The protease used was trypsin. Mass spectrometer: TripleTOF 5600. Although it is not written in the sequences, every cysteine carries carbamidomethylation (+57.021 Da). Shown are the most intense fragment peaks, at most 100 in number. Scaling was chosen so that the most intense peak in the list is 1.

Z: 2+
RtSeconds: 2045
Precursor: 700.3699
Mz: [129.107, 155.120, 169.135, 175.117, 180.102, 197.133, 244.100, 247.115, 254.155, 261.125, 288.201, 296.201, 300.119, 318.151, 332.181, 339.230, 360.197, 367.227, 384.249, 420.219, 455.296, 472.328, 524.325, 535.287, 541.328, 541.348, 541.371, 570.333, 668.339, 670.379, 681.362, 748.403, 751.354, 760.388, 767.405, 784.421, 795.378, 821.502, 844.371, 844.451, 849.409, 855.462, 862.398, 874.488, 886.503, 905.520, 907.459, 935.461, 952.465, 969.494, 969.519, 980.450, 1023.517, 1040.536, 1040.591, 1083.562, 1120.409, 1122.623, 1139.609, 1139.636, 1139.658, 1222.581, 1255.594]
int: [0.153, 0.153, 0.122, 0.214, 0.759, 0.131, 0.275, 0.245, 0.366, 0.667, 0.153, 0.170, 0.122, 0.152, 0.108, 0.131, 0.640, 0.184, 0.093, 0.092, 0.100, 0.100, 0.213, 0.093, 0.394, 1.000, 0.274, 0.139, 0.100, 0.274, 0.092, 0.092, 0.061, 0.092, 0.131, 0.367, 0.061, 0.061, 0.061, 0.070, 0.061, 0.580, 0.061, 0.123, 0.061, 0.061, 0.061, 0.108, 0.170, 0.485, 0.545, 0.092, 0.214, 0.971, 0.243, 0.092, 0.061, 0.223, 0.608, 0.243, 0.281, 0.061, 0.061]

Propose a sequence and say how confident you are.
IM[Oxidation]VANANEPGVLR, firm, 99%

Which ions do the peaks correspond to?
175.117 = y1, 261.125 = b2, 288.201 = y2, 360.197 = b3, 524.325 = y5-17, 541.348 = y5, 670.379 = y6, 767.405 = y7-17, 784.421 = y7, 855.462 = y8, 952.465 = y9-17, 969.519 = y9, 1023.517 = y10-17, 1040.536 = y10, 1139.609 = y11

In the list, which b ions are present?
b2 and b3.

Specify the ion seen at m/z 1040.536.
m/z 1040.536 is identified as y10, representing the last 10 residues (ANANEPGVLR), charge 1+.